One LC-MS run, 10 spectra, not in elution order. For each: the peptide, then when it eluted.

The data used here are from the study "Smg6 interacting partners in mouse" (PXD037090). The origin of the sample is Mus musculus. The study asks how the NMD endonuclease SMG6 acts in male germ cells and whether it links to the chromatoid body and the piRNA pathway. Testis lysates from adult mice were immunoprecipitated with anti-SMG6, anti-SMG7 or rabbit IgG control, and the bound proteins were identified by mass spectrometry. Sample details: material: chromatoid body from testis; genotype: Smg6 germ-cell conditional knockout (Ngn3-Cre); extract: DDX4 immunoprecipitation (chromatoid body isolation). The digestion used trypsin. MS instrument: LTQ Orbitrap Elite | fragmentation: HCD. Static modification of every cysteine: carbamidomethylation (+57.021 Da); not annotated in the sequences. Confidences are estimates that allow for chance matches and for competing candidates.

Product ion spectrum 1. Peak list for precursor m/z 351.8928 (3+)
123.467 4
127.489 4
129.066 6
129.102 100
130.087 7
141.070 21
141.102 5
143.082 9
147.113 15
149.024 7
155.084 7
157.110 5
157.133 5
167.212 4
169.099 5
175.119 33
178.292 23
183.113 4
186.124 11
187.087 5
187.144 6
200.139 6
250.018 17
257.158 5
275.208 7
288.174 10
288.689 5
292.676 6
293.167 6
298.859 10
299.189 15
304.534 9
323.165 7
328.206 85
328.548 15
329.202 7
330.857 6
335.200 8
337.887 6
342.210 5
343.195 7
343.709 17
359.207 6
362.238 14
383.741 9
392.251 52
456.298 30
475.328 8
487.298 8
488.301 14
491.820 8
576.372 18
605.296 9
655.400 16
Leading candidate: AAKKPAGVRR (0.99)
Peak assignments: b2 (143.082), y1-H2O (157.110), y1 (175.119), b4++ (200.139), y8+++ (304.534), y6++ (328.206), y7-NH3++ (383.741), y7++ (392.251), y8++ (456.298), y9++ (491.820), y6 (655.400)
RT: 5.8 min

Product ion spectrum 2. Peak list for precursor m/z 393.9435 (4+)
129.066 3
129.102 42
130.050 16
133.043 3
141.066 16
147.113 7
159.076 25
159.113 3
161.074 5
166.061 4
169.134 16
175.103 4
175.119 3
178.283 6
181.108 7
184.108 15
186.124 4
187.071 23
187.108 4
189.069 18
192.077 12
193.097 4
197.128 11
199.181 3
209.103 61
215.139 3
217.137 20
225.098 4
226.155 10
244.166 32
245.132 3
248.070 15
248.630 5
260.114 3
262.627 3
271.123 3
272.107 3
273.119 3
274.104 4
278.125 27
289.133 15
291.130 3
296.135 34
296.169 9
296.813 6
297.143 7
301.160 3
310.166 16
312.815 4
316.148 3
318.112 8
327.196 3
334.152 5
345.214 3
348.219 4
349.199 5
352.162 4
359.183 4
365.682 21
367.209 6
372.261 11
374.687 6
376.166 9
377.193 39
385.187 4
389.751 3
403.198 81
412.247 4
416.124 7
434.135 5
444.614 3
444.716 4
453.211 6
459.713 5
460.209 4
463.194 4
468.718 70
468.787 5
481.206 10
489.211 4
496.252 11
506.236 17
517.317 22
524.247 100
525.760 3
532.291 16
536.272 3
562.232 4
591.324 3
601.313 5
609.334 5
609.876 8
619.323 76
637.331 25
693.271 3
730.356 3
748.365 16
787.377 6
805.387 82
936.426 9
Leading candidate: AHSVEIMGESCKPK (0.99)
Peak assignments: y1-H2O (129.102), imm. C(cam) (133.043), y1 (147.113), internal-GE-CO (159.076), internal-SV-CO (159.113), internal-MG-CO (161.074), a2 (181.108), internal-GE (187.071), internal-SV (187.108), internal-MG (189.069), b2 (209.103), internal-IM-CO (217.137), internal-HS (225.098), y2-H2O (226.155), y2 (244.166), internal-IM (245.132), internal-SC (248.070), b5++ (262.627), internal-GES (274.104), b3-H2O (278.125), internal-CK (289.133), b3 (296.135), y5-H2O++ (301.160), y5++ (310.166), y8+++ (312.815), internal-SVE (316.148), internal-MGE (318.112), y6-H2O++ (365.682), y3 (372.261), y6++ (374.687), internal-SCK (376.166), b4-H2O (377.193), y7++ (403.198), internal-GESC (434.135), internal-HSVE (453.211), y8-H2O++ (459.713), y8-NH3++ (460.209), y8++ (468.718), a5 (496.252), b5-H2O (506.236), b5 (524.247), y4 (532.291), y5-H2O (601.313), a6 (609.334), y5 (619.323), b6 (637.331), y6-H2O (730.356), y6 (748.365), y7-H2O (787.377), y7 (805.387), y8 (936.426)
RT: 9.4 min

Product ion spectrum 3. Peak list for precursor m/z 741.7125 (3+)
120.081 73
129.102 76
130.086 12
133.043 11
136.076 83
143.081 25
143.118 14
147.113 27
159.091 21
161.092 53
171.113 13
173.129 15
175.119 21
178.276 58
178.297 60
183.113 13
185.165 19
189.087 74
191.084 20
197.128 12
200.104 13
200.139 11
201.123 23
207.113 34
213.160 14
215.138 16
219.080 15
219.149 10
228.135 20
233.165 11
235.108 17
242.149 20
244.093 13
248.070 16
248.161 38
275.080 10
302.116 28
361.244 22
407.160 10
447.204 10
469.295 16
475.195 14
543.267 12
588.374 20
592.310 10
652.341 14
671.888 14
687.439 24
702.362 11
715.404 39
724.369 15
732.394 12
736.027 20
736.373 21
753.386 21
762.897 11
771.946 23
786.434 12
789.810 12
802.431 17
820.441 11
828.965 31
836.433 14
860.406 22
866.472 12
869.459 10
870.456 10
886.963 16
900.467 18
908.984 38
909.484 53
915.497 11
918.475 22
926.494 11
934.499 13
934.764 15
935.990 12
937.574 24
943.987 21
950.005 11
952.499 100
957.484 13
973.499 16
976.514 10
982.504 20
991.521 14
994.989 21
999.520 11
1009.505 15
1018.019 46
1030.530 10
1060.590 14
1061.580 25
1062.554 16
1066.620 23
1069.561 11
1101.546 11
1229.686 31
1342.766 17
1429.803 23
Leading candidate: TSMSCNLSLYEHLVNLLTK (0.99)
Peak assignments: y1-H2O (129.102), y1-NH3 (130.086), imm. C(cam) (133.043), imm. Y (136.076), y1 (147.113), a2 (161.092), internal-LS-CO (173.129), internal-LS-H2O (183.113), internal-LV-CO (185.165), b2 (189.087), internal-SM-CO (191.084), internal-LT-H2O (197.128), internal-NL-CO (200.139), internal-LS (201.123), internal-LV (213.160), internal-LT (215.138), internal-SM (219.080), internal-NL (228.135), internal-SC (248.070), y2 (248.161), internal-CN (275.080), b3-H2O (302.116), y3 (361.244), b4 (407.160), y8++ (469.295), internal-SCNL (475.195), y5 (588.374), y11++ (671.888), y6 (687.439), y12++ (715.404), p-NH3+++ (736.027), y13++ (771.946), y14++ (828.965), y15-NH3++ (900.467), y15++ (908.984), y15++ 13C (909.484), y8 (937.574), y16-NH3++ (943.987), y16++ (952.499), y17-NH3++ (1009.505), y17++ (1018.019), y9 (1066.620), y10 (1229.686), y11 (1342.766), y12 (1429.803)
RT: 34.2 min

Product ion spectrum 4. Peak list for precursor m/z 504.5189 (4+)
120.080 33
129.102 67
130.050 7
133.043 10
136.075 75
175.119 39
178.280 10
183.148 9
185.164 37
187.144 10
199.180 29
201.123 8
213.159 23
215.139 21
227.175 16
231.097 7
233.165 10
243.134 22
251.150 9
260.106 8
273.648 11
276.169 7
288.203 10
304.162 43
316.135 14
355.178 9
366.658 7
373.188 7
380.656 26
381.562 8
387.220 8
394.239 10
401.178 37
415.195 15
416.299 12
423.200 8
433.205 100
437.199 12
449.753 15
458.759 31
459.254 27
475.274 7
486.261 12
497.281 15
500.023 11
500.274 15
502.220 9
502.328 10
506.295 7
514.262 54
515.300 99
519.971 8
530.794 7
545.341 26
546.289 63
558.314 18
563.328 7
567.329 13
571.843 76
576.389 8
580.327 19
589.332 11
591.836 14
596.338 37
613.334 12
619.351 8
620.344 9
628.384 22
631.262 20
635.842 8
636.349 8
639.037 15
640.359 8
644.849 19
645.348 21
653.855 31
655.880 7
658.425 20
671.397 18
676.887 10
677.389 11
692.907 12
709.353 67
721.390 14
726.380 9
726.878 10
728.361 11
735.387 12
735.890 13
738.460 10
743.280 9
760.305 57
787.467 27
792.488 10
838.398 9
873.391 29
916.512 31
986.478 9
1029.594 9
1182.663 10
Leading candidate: CNRAEELLLEEIEKLR (0.99)
Peak assignments: a1 (133.043), y1 (175.119), y2 (288.203), b5++ (316.135), b6++ (380.656), y9+++ (381.562), y6++ (394.239), y3 (416.299), b7++ (437.199), y7-H2O++ (449.753), y7++ (458.759), p-H2O++++ (500.023), internal-EIEK (500.274), b4 (502.220), y8-H2O++ (506.295), y8++ (515.300), y4 (545.341), y9-NH3++ (563.328), y9++ (571.843), y10++ (628.384), b5 (631.262), y5 (658.425), y11++ (692.907), b6-NH3 (743.280), b6 (760.305), y6 (787.467), b7 (873.391), y7 (916.512), b8 (986.478), y8 (1029.594)
RT: 28.1 min

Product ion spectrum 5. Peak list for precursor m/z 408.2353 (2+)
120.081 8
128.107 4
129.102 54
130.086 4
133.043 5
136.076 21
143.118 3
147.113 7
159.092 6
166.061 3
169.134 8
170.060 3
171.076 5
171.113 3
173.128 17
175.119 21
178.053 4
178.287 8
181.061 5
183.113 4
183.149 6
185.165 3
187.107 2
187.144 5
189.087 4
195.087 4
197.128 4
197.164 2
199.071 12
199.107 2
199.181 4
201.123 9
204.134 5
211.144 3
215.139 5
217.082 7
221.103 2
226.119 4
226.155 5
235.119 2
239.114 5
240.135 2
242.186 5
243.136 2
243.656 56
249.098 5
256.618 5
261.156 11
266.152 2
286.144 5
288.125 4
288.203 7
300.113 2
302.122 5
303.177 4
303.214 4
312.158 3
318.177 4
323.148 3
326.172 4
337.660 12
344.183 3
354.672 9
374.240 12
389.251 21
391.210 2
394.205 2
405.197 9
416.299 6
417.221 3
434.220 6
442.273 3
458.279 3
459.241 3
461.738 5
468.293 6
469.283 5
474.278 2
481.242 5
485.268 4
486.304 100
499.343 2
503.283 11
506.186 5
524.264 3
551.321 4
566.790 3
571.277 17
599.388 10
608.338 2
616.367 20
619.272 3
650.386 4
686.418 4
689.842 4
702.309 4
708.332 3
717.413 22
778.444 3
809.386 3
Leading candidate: ESLPTLR (0.99)
Peak assignments: y1 (175.119), a2 (189.087), b2-H2O (199.071), b2 (217.082), y4++ (243.656), y2 (288.203), b3-H2O (312.158), y3 (389.251), y4-H2O (468.293), y4 (486.304), y5 (599.388), y6 (686.418)
RT: 13.7 min

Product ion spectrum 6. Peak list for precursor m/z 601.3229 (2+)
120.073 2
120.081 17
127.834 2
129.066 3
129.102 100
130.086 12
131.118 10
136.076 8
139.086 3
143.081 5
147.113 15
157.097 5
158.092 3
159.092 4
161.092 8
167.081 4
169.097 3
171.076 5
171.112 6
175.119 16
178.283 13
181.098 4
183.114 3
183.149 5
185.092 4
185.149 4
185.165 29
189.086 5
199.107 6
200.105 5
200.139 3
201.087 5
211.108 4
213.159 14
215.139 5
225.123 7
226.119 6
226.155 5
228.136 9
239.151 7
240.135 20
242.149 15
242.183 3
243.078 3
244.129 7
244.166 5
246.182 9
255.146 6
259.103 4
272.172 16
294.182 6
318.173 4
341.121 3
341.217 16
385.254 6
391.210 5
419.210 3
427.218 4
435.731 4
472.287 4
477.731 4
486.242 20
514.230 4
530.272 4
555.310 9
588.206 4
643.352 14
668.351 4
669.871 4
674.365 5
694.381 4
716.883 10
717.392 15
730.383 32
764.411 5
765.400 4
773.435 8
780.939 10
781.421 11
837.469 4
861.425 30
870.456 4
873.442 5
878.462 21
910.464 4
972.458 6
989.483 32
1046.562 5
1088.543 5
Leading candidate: IVQMSGNSLPR (0.99)
Peak assignments: y1-NH3 (158.092), y1 (175.119), a2 (185.165), b2 (213.159), y2-NH3 (255.146), internal-SGN (259.103), y2 (272.172), b3 (341.217), y3 (385.254), y4 (472.287), y9-H2O++ (486.242), y6 (643.352), y7 (730.383), y8 (861.425), y9-NH3 (972.458), y9 (989.483), y10 (1088.543)
RT: 13.7 min

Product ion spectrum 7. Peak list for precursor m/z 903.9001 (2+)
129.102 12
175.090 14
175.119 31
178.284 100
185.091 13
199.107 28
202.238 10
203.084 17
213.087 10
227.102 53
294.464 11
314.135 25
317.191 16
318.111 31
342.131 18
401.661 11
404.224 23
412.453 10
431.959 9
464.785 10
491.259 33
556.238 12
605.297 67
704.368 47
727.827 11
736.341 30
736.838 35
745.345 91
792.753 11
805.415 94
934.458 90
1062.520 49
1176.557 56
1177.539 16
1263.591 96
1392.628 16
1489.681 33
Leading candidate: MADPESNQETVNSSAAR (0.99)
Peak assignments: a2 (175.090), y1 (175.119), internal-DP-CO (185.091), internal-PE-CO (199.107), b2 (203.084), internal-DP (213.087), internal-PE (227.102), internal-PES (314.135), y3 (317.191), b3 (318.111), internal-DPE (342.131), y4 (404.224), y5 (491.259), internal-PESNQ (556.238), y6 (605.297), y7 (704.368), y14-H2O++ (736.341), y14-NH3++ (736.838), y14++ (745.345), y8 (805.415), y9 (934.458), y10 (1062.520), y11 (1176.557), y12 (1263.591), y13 (1392.628), y14 (1489.681)
RT: 9.8 min

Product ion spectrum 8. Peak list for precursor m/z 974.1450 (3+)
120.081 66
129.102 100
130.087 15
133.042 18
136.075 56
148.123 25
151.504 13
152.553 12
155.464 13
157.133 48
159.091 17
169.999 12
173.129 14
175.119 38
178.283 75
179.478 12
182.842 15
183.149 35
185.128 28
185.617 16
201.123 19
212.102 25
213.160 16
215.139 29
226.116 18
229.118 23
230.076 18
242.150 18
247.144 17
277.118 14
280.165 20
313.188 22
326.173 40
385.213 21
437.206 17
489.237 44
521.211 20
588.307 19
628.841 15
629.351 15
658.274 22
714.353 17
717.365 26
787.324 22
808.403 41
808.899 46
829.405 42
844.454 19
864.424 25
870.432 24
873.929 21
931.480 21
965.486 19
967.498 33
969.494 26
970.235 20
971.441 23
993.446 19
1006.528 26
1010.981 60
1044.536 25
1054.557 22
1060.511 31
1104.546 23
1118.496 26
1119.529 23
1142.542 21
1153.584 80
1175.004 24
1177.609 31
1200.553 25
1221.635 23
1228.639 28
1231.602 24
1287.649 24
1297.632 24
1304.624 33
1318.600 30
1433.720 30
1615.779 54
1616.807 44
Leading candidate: ALQPIDYVFEEPSISLFALEHCEGR (0.99)
Peak assignments: imm. F (120.081), imm. C(cam) (133.042), imm. Y (136.075), a2 (157.133), y1 (175.119), b2 (185.128), b3 (313.188), internal-PID (326.173), internal-PIDY (489.237), y4 (521.211), internal-PIDYV (588.307), y5 (658.274), y6 (787.324), y14++ (808.403), y14++ 13C (808.899), y8 (971.441), y17++ (1010.981), y18++ (1060.511), y9 (1118.496), y10 (1231.602), b11-H2O (1287.649), y22++ (1304.624), y11 (1318.600), y14 (1615.779)
RT: 34.2 min

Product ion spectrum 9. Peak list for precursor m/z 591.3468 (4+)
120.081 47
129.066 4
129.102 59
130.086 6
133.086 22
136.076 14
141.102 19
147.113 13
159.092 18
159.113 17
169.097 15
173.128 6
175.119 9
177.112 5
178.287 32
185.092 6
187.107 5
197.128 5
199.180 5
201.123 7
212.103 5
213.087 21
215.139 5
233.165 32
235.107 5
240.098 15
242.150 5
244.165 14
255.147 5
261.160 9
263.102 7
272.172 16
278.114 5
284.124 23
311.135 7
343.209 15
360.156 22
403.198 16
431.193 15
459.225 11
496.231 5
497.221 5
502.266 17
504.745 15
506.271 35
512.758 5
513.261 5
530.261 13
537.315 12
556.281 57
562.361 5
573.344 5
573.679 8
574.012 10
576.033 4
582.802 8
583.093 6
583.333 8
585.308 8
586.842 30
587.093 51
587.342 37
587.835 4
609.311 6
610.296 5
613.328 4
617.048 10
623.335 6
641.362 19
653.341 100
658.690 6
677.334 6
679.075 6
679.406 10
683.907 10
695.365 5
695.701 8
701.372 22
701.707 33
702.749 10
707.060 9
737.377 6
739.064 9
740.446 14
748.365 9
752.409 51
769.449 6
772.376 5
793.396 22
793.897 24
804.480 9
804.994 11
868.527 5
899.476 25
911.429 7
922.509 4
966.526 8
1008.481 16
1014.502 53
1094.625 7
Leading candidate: QQAWIQKINELIKKPNVSPK (0.99)
Peak assignments: y1-H2O (129.102), y1-NH3 (130.086), y1 (147.113), imm. W (159.092), b2-NH3 (240.098), y2 (244.165), b3-NH3 (311.135), b4-H2O (496.231), b4-NH3 (497.221), y10++ (562.361), p-H2O++++ (586.842), p-NH3++++ (587.093), p-NH3++++ 13C (587.342), b5-H2O (609.311), b5-NH3 (610.296), y16+++ (617.048), y6 (641.362), y17+++ (679.075), y17+++ 13C (679.406), y12++ (683.907), y18+++ (702.749), b18+++ (707.060), b6-H2O (737.377), y13++ (740.446), y7 (769.449), y14++ (804.480), y15++ (868.527)
RT: 22.5 min

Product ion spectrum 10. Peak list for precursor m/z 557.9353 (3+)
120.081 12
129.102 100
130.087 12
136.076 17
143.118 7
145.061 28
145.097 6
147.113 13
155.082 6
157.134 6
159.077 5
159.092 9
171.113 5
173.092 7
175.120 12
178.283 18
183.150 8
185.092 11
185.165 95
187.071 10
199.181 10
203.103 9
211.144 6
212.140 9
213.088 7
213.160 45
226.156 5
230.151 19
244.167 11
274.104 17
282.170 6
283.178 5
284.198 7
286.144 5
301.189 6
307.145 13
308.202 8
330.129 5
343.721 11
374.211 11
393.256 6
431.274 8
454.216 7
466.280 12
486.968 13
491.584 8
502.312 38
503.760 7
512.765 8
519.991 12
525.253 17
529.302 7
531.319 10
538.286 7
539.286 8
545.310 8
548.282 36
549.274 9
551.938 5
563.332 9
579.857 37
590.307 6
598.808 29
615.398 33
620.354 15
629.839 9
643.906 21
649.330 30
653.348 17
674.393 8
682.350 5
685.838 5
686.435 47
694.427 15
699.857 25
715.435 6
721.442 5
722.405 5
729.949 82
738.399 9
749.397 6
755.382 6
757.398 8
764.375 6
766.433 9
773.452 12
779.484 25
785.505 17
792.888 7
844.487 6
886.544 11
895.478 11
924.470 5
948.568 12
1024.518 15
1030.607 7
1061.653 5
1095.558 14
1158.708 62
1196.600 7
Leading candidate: SGETTTAEEIKAFCK (0.99)
Peak assignments: imm. F (120.081), y1-H2O (129.102), y1-NH3 (130.087), b2 (145.061), y1 (147.113), b3 (274.104), y2 (307.145), internal-AEE (330.129), y3 (454.216), y8-H2O++ (503.760), y8++ (512.765), y4 (525.253), y9++ (548.282), p-H2O+++ (551.938), y10++ (598.808), y11++ (649.330), y5 (653.348), y12++ (699.857), y6-NH3 (749.397), y13++ (764.375), y6 (766.433), y14++ (792.888), y7 (895.478), y8 (1024.518), y9 (1095.558), y10 (1196.600)
RT: 15.6 min